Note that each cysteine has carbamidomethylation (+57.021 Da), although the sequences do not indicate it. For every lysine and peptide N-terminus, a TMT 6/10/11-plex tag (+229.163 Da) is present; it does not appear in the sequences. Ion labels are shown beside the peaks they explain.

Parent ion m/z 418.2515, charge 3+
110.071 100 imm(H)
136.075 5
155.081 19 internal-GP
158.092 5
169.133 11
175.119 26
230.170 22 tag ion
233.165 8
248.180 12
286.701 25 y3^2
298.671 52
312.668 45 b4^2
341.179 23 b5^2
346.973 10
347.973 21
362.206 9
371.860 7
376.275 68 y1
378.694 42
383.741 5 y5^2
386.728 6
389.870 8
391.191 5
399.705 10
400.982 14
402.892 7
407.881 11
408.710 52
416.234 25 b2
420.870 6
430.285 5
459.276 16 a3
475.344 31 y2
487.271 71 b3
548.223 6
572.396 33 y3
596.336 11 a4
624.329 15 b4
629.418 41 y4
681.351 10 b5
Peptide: GEAHGPVK (very strong, 99%)
Modified residues: only the fixed ones; Elemental formula: C50[13C]8H95N13[15N]2O15; Precursor error: -1.2 ppm; Share of listed intensity explained: 63%; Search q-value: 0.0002; Species: Oceanidesulfovibrio marinus; Observed mass: 1251.733 Da

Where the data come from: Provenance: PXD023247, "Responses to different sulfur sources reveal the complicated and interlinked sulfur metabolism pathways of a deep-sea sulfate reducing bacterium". Organism: Oceanidesulfovibrio marinus. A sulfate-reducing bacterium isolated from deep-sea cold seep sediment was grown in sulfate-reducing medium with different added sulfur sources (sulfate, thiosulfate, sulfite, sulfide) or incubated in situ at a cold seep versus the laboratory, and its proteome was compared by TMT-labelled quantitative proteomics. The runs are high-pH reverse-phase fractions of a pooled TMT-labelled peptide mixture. Digestion was done with trypsin. The instrument in this experiment was Q Exactive Plus; ions were fragmented by HCD.